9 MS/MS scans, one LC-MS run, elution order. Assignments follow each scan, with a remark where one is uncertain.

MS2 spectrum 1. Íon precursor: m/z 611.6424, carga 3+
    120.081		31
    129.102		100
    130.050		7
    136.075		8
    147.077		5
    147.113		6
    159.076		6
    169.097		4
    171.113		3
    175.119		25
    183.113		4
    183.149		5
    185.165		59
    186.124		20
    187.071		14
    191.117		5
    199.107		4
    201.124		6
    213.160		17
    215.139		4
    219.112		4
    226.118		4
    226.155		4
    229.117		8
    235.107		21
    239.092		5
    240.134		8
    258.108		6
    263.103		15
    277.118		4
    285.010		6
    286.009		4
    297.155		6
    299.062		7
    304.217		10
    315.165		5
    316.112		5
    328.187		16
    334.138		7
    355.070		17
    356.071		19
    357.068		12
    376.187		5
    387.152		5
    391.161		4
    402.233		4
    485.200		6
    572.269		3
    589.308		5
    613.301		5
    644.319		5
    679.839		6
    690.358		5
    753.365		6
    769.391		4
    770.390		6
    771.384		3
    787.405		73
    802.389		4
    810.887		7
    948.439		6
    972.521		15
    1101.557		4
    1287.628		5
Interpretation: VLDFAGEEGKPTGNDKR
Est. probability: 0.99
Could also be: n/a
Precursor error: -0.6 ppm
Termini: one end was not made by the enzyme
Explained peaks:
    120.081		31 imm(F)
    129.102		100 ?
    130.050		7 ?
    136.075		8 ?
    147.077		5 ?
    147.113		6 ?
    159.076		6 int. TG
    169.097		4 ?
    171.113		3 int. PT-CO
    175.119		25 y1
    183.113		4 ?
    183.149		5 ?
    185.165		59 a2
    186.124		20 int. GK
    187.071		14 int. GE
    191.117		5 int. FA-CO
    199.107		4 int. PT
    201.124		6 int. LD-CO
    213.160		17 b2
    215.139		4 ?
    219.112		4 int. FA
    226.118		4 ?
    226.155		4 int. KP
    229.117		8 int. LD
    235.107		21 int. DF-CO
    239.092		5 ?
    240.134		8 ?
    258.108		6 int. AGE
    263.103		15 int. DF
    277.118		4 ?
    285.010		6 ?
    286.009		4 ?
    297.155		6 int. EGK-H2O
    299.062		7 ?
    304.217		10 ?
    315.165		5 int. EGK
    316.112		5 int. GEE
    328.187		16 b3
    334.138		7 int. DFA
    355.070		17 ?
    356.071		19 ?
    357.068		12 ?
    376.187		5 int. LDF
    387.152		5 int. AGEE
    391.161		4 int. DFAG
    402.233		4 ?
    485.200		6 int. PTGND
    572.269		3 ?
    589.308		5 y5
    613.301		5 ?
    644.319		5 y12++
    679.839		6 y13++
    690.358		5 y6
    753.365		6 y14++
    769.391		4 y7-H2O
    770.390		6 ?
    771.384		3 ?
    787.405		73 y7
    802.389		4 ?
    810.887		7 y15++
    948.439		6 ?
    972.521		15 y9
    1101.557		4 y10
    1287.628		5 y12

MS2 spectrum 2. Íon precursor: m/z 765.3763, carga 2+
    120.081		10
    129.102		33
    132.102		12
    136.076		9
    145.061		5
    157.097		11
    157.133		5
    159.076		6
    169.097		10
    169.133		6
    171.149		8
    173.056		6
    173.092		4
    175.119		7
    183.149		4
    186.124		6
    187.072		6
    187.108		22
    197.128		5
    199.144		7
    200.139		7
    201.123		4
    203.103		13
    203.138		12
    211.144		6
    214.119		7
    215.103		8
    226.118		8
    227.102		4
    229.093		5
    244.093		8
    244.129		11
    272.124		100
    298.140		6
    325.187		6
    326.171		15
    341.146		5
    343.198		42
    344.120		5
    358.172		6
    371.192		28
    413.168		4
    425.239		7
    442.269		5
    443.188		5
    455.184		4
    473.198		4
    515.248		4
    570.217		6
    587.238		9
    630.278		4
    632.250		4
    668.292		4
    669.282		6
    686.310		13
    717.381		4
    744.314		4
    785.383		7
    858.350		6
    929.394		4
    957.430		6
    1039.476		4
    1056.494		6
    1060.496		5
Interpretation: VGDVVNNDKDVGDAL
Est. probability: 0.99
Could also be: n/a
Precursor error: +0.7 ppm
Termini: one end was not made by the enzyme
Explained peaks:
    120.081		10 ?
    129.102		33 a2
    132.102		12 y1
    136.076		9 ?
    145.061		5 ?
    157.097		11 b2
    157.133		5 ?
    159.076		6 ?
    169.097		10 ?
    169.133		6 ?
    171.149		8 ?
    173.056		6 ?
    173.092		4 ?
    175.119		7 ?
    183.149		4 ?
    186.124		6 ?
    187.072		6 ?
    187.108		22 ?
    197.128		5 ?
    199.144		7 ?
    200.139		7 ?
    201.123		4 ?
    203.103		13 ?
    203.138		12 y2
    211.144		6 ?
    214.119		7 ?
    215.103		8 ?
    226.118		8 ?
    227.102		4 ?
    229.093		5 ?
    244.093		8 int. GDA
    244.129		11 a3
    272.124		100 b3
    298.140		6 ?
    325.187		6 ?
    326.171		15 ?
    341.146		5 ?
    343.198		42 a4
    344.120		5 int. NND
    358.172		6 int. NDK
    371.192		28 b4
    413.168		4 ?
    425.239		7 ?
    442.269		5 ?
    443.188		5 int. VNND
    455.184		4 ?
    473.198		4 int. NDKD
    515.248		4 ?
    570.217		6 ?
    587.238		9 ?
    630.278		4 ?
    632.250		4 ?
    668.292		4 ?
    669.282		6 ?
    686.310		13 ?
    717.381		4 y7
    744.314		4 ?
    785.383		7 ?
    858.350		6 ?
    929.394		4 ?
    957.430		6 ?
    1039.476		4 b10-NH3
    1056.494		6 b10
    1060.496		5 y10

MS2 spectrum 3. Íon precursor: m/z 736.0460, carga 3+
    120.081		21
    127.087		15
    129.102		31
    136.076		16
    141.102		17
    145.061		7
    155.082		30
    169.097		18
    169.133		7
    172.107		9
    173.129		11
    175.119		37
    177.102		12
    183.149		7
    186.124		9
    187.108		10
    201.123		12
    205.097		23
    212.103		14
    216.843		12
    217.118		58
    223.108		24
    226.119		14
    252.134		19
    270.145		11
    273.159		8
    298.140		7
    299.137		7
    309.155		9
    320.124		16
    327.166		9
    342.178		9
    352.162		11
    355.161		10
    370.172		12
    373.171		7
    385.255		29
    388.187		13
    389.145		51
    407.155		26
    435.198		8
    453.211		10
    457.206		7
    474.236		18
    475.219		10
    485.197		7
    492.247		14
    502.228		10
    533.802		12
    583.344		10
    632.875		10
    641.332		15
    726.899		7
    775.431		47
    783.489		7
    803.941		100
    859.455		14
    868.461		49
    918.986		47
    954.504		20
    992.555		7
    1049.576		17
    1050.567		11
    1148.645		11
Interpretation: SGGPATEGPGMVVGPELREPIR
Est. probability: 0.99
Could also be: n/a
Precursor error: -2.3 ppm
Termini: one end was not made by the enzyme
Explained peaks:
    120.081		21 ?
    127.087		15 int. GP-CO
    129.102		31 ?
    136.076		16 ?
    141.102		17 int. PA-CO
    145.061		7 b2
    155.082		30 int. GP
    169.097		18 int. PA
    169.133		7 ?
    172.107		9 ?
    173.129		11 ?
    175.119		37 y1
    177.102		12 ?
    183.149		7 ?
    186.124		9 ?
    187.108		10 ?
    201.123		12 ?
    205.097		23 ?
    212.103		14 int. GGP
    216.843		12 ?
    217.118		58 ?
    223.108		24 ?
    226.119		14 int. GPA
    252.134		19 int. PAT-H2O
    270.145		11 int. PAT
    273.159		8 ?
    298.140		7 ?
    299.137		7 b4
    309.155		9 ?
    320.124		16 ?
    327.166		9 int. GPAT
    342.178		9 a5
    352.162		11 b5-H2O
    355.161		10 ?
    370.172		12 b5
    373.171		7 ?
    385.255		29 y3
    388.187		13 ?
    389.145		51 ?
    407.155		26 ?
    435.198		8 ?
    453.211		10 b6-H2O
    457.206		7 ?
    474.236		18 ?
    475.219		10 ?
    485.197		7 ?
    492.247		14 ?
    502.228		10 ?
    533.802		12 y9++
    583.344		10 y10++
    632.875		10 y11++
    641.332		15 ?
    726.899		7 y13++
    775.431		47 y14++
    783.489		7 y6
    803.941		100 y15++
    859.455		14 y16-H2O++
    868.461		49 y16++
    918.986		47 y17++
    954.504		20 y18++
    992.555		7 y8-NH3
    1049.576		17 y9-NH3
    1050.567		11 ?
    1148.645		11 y10-NH3

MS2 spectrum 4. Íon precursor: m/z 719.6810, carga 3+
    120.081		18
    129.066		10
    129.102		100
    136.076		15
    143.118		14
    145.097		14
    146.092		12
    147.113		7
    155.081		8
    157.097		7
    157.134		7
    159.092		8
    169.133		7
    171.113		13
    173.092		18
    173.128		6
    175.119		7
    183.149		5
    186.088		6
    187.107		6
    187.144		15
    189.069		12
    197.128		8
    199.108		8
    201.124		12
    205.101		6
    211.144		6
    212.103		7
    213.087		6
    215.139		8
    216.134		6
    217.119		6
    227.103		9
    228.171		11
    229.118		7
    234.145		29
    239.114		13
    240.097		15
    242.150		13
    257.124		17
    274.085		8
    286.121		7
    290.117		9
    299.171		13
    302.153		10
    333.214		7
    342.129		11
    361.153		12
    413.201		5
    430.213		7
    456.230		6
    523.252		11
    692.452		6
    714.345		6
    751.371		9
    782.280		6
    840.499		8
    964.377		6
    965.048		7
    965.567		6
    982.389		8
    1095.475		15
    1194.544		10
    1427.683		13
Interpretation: ATMGLQQPEDMDGHSLLVKS
Est. probability: 0.90
Could also be: n/a
Precursor error: -1.4 ppm
Termini: one end was not made by the enzyme
Explained peaks:
    120.081		18 ?
    129.066		10 ?
    129.102		100 ?
    136.076		15 ?
    143.118		14 ?
    145.097		14 a2
    146.092		12 ?
    147.113		7 ?
    155.081		8 b2-H2O
    157.097		7 ?
    157.134		7 ?
    159.092		8 ?
    169.133		7 ?
    171.113		13 ?
    173.092		18 b2
    173.128		6 ?
    175.119		7 ?
    183.149		5 ?
    186.088		6 ?
    187.107		6 ?
    187.144		15 ?
    189.069		12 ?
    197.128		8 ?
    199.108		8 ?
    201.124		12 ?
    205.101		6 ?
    211.144		6 ?
    212.103		7 ?
    213.087		6 ?
    215.139		8 y4-NH3++
    216.134		6 y2-H2O
    217.119		6 y2-NH3
    227.103		9 ?
    228.171		11 ?
    229.118		7 ?
    234.145		29 y2
    239.114		13 ?
    240.097		15 ?
    242.150		13 ?
    257.124		17 ?
    274.085		8 ?
    286.121		7 b3-H2O
    290.117		9 int. TMG
    299.171		13 int. GLQ
    302.153		10 int. MGL
    333.214		7 y3
    342.129		11 int. PED
    361.153		12 b4
    413.201		5 ?
    430.213		7 int. MGLQ
    456.230		6 b5-H2O
    523.252		11 ?
    692.452		6 ?
    714.345		6 y13++
    751.371		9 ?
    782.280		6 ?
    840.499		8 y8
    964.377		6 ?
    965.048		7 ?
    965.567		6 ?
    982.389		8 ?
    1095.475		15 ?
    1194.544		10 ?
    1427.683		13 y13

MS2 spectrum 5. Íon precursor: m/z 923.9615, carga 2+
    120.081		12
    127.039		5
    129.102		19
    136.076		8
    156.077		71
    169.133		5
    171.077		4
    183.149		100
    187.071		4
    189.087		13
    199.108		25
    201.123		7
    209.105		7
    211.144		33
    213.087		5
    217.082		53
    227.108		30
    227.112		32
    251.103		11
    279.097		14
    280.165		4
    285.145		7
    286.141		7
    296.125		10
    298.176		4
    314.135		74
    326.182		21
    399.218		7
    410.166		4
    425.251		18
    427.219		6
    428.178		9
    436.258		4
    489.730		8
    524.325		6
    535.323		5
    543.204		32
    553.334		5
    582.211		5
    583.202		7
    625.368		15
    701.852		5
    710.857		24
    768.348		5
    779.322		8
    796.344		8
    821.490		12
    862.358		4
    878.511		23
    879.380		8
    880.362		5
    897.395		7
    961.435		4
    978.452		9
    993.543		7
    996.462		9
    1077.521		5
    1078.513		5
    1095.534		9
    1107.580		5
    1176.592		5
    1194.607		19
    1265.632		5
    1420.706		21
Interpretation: SEPIPESNDGPVTVVVAH
Est. probability: 0.99
Could also be: n/a
Precursor error: -1.3 ppm
Termini: one end was not made by the enzyme
Explained peaks:
    120.081		12 ?
    127.039		5 ?
    129.102		19 ?
    136.076		8 ?
    156.077		71 y1
    169.133		5 ?
    171.077		4 ?
    183.149		100 int. PI-CO
    187.071		4 ?
    189.087		13 a2
    199.108		25 ?
    201.123		7 int. VT
    209.105		7 y2-H2O
    211.144		33 int. PI
    213.087		5 ?
    217.082		53 b2
    227.108		30 ?
    227.112		32 y2
    251.103		11 ?
    279.097		14 ?
    280.165		4 int. PVT-H2O
    285.145		7 ?
    286.141		7 a3
    296.125		10 b3-H2O
    298.176		4 int. PVT
    314.135		74 b3
    326.182		21 y3
    399.218		7 ?
    410.166		4 ?
    425.251		18 y4
    427.219		6 b4
    428.178		9 int. PESN
    436.258		4 ?
    489.730		8 ?
    524.325		6 ?
    535.323		5 ?
    543.204		32 int. PESND
    553.334		5 ?
    582.211		5 ?
    583.202		7 ?
    625.368		15 y6
    701.852		5 y14-H2O++
    710.857		24 y14++
    768.348		5 ?
    779.322		8 ?
    796.344		8 ?
    821.490		12 y8
    862.358		4 ?
    878.511		23 y9
    879.380		8 ?
    880.362		5 ?
    897.395		7 ?
    961.435		4 ?
    978.452		9 ?
    993.543		7 y10
    996.462		9 ?
    1077.521		5 ?
    1078.513		5 ?
    1095.534		9 ?
    1107.580		5 y11
    1176.592		5 y12-H2O
    1194.607		19 y12
    1265.632		5 ?
    1420.706		21 y14

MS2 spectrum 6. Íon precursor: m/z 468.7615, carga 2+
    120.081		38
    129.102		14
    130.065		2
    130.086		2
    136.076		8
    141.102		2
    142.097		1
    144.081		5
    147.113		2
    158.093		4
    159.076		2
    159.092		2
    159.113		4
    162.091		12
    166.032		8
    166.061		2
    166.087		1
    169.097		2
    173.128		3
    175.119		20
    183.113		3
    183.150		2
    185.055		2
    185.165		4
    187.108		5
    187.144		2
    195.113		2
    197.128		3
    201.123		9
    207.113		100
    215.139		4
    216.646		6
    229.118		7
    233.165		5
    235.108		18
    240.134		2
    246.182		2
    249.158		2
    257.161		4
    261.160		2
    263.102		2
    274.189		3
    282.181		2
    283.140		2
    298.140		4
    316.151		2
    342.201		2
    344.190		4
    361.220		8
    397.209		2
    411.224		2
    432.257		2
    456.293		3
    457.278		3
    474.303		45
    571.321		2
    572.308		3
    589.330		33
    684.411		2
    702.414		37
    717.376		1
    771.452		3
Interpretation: SFLDLSVR
Est. probability: 0.99
Could also be: n/a
Precursor error: +0.9 ppm
Termini: one end was not made by the enzyme
Explained peaks:
    120.081		38 imm(F)
    129.102		14 ?
    130.065		2 ?
    130.086		2 ?
    136.076		8 ?
    141.102		2 ?
    142.097		1 ?
    144.081		5 ?
    147.113		2 ?
    158.093		4 y1-NH3
    159.076		2 ?
    159.092		2 ?
    159.113		4 int. SV-CO
    162.091		12 ?
    166.032		8 ?
    166.061		2 ?
    166.087		1 ?
    169.097		2 int. SV-H2O
    173.128		3 int. LS-CO
    175.119		20 y1
    183.113		3 int. LS-H2O
    183.150		2 ?
    185.055		2 ?
    185.165		4 ?
    187.108		5 int. SV
    187.144		2 ?
    195.113		2 ?
    197.128		3 ?
    201.123		9 int. LS
    207.113		100 a2
    215.139		4 ?
    216.646		6 ?
    229.118		7 int. LD
    233.165		5 int. FL-CO
    235.108		18 b2
    240.134		2 ?
    246.182		2 ?
    249.158		2 ?
    257.161		4 y2-NH3
    261.160		2 int. FL
    263.102		2 ?
    274.189		3 y2
    282.181		2 ?
    283.140		2 ?
    298.140		4 int. DLS-H2O
    316.151		2 int. DLS
    342.201		2 int. LDL
    344.190		4 y3-NH3
    361.220		8 y3
    397.209		2 ?
    411.224		2 ?
    432.257		2 ?
    456.293		3 y4-H2O
    457.278		3 y4-NH3
    474.303		45 y4
    571.321		2 y5-H2O
    572.308		3 y5-NH3
    589.330		33 y5
    684.411		2 y6-H2O
    702.414		37 y6
    717.376		1 ?
    771.452		3 ?

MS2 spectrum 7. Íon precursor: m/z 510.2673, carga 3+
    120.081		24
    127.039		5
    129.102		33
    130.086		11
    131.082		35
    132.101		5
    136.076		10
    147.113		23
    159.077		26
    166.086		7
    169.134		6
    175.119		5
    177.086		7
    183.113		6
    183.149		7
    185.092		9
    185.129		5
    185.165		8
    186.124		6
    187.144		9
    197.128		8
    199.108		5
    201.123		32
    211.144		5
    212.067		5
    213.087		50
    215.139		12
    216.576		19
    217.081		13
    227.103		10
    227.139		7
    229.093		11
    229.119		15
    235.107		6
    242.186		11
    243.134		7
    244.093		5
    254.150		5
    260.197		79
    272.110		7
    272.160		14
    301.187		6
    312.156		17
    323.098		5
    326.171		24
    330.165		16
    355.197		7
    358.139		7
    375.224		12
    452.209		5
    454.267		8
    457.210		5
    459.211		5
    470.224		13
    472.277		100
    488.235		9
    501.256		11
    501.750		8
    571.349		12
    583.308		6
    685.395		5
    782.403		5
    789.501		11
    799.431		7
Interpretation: SALTDLENNVPDLK
Est. probability: 0.99
Could also be: n/a
Precursor error: +1.3 ppm
Termini: one end was not made by the enzyme
Explained peaks:
    120.081		24 ?
    127.039		5 ?
    129.102		33 y1-H2O
    130.086		11 y1-NH3
    131.082		35 a2
    132.101		5 ?
    136.076		10 ?
    147.113		23 y1
    159.077		26 b2
    166.086		7 ?
    169.134		6 int. VP-CO
    175.119		5 ?
    177.086		7 ?
    183.113		6 ?
    183.149		7 ?
    185.092		9 int. PD-CO
    185.129		5 int. AL
    185.165		8 ?
    186.124		6 ?
    187.144		9 int. LT-CO
    197.128		8 int. VP
    199.108		5 ?
    201.123		32 int. DL-CO
    211.144		5 ?
    212.067		5 ?
    213.087		50 int. PD
    215.139		12 int. LT
    216.576		19 ?
    217.081		13 int. TD
    227.103		10 ?
    227.139		7 ?
    229.093		11 int. NN
    229.119		15 int. DL
    235.107		6 ?
    242.186		11 y2-H2O
    243.134		7 int. LE
    244.093		5 int. EN
    254.150		5 b3-H2O
    260.197		79 y2
    272.110		7 ?
    272.160		14 b3
    301.187		6 ?
    312.156		17 int. VPD
    323.098		5 ?
    326.171		24 int. PDL
    330.165		16 int. LTD
    355.197		7 b4-H2O
    358.139		7 ?
    375.224		12 y3
    452.209		5 ?
    454.267		8 y4-H2O
    457.210		5 ?
    459.211		5 int. TDLE
    470.224		13 b5-H2O
    472.277		100 y4
    488.235		9 b5
    501.256		11 ?
    501.750		8 ?
    571.349		12 y5
    583.308		6 b6-H2O
    685.395		5 y6
    782.403		5 y7-NH3
    789.501		11 ?
    799.431		7 y7

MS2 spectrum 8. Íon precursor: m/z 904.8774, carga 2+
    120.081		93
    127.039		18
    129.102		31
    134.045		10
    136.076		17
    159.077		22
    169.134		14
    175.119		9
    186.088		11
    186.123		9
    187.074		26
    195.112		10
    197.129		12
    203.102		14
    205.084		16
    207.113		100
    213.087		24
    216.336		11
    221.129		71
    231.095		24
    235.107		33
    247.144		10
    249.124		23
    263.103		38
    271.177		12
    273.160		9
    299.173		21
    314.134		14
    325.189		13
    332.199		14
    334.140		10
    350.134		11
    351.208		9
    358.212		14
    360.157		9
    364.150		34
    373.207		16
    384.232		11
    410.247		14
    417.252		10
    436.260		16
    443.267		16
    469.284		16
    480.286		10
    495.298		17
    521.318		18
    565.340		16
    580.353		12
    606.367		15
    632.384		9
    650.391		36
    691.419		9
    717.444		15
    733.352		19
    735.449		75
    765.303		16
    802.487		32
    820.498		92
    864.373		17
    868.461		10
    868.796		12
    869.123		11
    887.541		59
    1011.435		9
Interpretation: SFDDGKDVFTETFDAD
Est. probability: 0.75
Could also be: n/a
Explained peaks:
    120.081		93 imm(F)
    127.039		18 ?
    129.102		31 ?
    134.045		10 y1
    136.076		17 ?
    159.077		22 ?
    169.134		14 ?
    175.119		9 ?
    186.088		11 ?
    186.123		9 ?
    187.074		26 y2-H2O
    195.112		10 ?
    197.129		12 ?
    203.102		14 ?
    205.084		16 y2
    207.113		100 a2
    213.087		24 ?
    216.336		11 ?
    221.129		71 ?
    231.095		24 ?
    235.107		33 b2
    247.144		10 ?
    249.124		23 ?
    263.103		38 ?
    271.177		12 ?
    273.160		9 ?
    299.173		21 ?
    314.134		14 ?
    325.189		13 ?
    332.199		14 ?
    334.140		10 int. FDA
    350.134		11 b3
    351.208		9 ?
    358.212		14 ?
    360.157		9 ?
    364.150		34 int. TFD
    373.207		16 ?
    384.232		11 ?
    410.247		14 ?
    417.252		10 ?
    436.260		16 ?
    443.267		16 ?
    469.284		16 ?
    480.286		10 ?
    495.298		17 ?
    521.318		18 ?
    565.340		16 ?
    580.353		12 ?
    606.367		15 ?
    632.384		9 ?
    650.391		36 ?
    691.419		9 ?
    717.444		15 ?
    733.352		19 ?
    735.449		75 ?
    765.303		16 b7
    802.487		32 ?
    820.498		92 ?
    864.373		17 b8
    868.461		10 ?
    868.796		12 ?
    869.123		11 ?
    887.541		59 ?
    1011.435		9 b9

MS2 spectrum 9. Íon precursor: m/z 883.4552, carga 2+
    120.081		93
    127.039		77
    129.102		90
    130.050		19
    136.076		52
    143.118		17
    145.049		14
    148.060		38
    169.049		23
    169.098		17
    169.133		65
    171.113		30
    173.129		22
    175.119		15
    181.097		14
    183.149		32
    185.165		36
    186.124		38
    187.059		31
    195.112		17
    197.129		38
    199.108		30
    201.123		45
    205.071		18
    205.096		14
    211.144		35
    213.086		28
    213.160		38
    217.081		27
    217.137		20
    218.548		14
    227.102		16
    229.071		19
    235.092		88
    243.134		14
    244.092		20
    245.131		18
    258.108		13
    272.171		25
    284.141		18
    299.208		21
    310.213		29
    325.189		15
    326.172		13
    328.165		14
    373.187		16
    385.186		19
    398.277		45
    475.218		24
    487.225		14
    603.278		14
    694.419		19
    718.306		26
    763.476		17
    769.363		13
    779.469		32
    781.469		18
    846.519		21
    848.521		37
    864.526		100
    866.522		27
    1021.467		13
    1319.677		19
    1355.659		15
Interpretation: LGKVPTFEGADGFVLSE
Est. probability: 0.85
Could also be: n/a
Precursor error: +1.4 ppm
Termini: one end was not made by the enzyme
Explained peaks:
    120.081		93 imm(F)
    127.039		77 ?
    129.102		90 ?
    130.050		19 y1-H2O
    136.076		52 ?
    143.118		17 a2
    145.049		14 ?
    148.060		38 y1
    169.049		23 ?
    169.098		17 ?
    169.133		65 ?
    171.113		30 b2
    173.129		22 ?
    175.119		15 ?
    181.097		14 ?
    183.149		32 ?
    185.165		36 ?
    186.124		38 ?
    187.059		31 ?
    195.112		17 ?
    197.129		38 ?
    199.108		30 ?
    201.123		45 ?
    205.071		18 ?
    205.096		14 ?
    211.144		35 ?
    213.086		28 ?
    213.160		38 ?
    217.081		27 y2-H2O
    217.137		20 ?
    218.548		14 ?
    227.102		16 ?
    229.071		19 ?
    235.092		88 y2
    243.134		14 ?
    244.092		20 int. GAD
    245.131		18 ?
    258.108		13 int. EGA
    272.171		25 ?
    284.141		18 ?
    299.208		21 b3
    310.213		29 ?
    325.189		15 ?
    326.172		13 ?
    328.165		14 ?
    373.187		16 ?
    385.186		19 ?
    398.277		45 b4
    475.218		24 int. PTFE
    487.225		14 ?
    603.278		14 int. PTFEGA
    694.419		19 ?
    718.306		26 ?
    763.476		17 ?
    769.363		13 ?
    779.469		32 ?
    781.469		18 ?
    846.519		21 ?
    848.521		37 ?
    864.526		100 ?
    866.522		27 ?
    1021.467		13 ?
    1319.677		19 b13
    1355.659		15 ?

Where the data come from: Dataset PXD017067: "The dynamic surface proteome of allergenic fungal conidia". Sample details: organism: Alternaria alternata; material: resting conidia. The proteins had been digested by trypsin. What were the spectra measured on? Q Exactive.